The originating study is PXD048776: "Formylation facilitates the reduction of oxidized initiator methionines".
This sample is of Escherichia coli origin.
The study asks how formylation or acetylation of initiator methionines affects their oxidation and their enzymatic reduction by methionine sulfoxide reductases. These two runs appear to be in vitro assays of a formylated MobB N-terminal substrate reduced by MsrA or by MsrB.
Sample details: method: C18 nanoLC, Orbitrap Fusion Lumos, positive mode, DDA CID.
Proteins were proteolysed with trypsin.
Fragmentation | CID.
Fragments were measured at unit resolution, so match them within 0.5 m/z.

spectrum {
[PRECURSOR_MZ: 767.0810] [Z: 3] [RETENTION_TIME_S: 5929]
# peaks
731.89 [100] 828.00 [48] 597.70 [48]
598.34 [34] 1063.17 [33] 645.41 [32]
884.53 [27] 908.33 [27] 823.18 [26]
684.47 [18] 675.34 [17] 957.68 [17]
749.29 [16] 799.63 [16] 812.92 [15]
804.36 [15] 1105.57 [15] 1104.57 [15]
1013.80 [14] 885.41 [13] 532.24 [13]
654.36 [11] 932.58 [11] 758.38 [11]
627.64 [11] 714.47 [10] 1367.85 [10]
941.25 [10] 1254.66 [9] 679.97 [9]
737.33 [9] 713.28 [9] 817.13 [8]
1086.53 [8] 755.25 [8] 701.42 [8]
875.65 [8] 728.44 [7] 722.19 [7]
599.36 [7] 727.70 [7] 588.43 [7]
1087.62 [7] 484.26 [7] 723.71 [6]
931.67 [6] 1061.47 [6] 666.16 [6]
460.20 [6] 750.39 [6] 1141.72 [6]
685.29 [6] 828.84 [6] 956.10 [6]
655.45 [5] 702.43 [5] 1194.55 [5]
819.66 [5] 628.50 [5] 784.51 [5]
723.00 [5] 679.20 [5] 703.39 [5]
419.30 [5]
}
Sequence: AAYLLLGNDPLLLQESQDAVR
How sure: near certain, 99%
Formula: C102H167N27O33
Error: -0.3 ppm
Share of listed intensity explained: 38%
Bonds covered: 13 of 20
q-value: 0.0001
Source protein: DNA polymerase III subunit delta (holA, P28630)
Protein positions: 19-39
Taxon: Escherichia coli
Neutral mass: 2298.221 Da
Order not fixed by the main ion series: A1-L4, N8-L11, D18-A19
Fragment matches: 419.30 is b4; 460.20 is y4; 532.24 is b5; 588.43 is y5; 645.41 is b6; 675.34 is y6; 684.47 is b13^2 or b7-H2O; 702.43 is b7; 799.63 is y14^2; 804.36 is y7; 812.92 is b15^2; 828.00 is y15^2; 884.53 is y16^2; 932.58 is y8 or y17-NH3^2; 941.25 is y17^2; 1013.80 is b19^2; 1063.17 is b20^2; 1105.57 is y20-H2O^2; 1141.72 is b11; 1254.66 is b12; 1367.85 is b13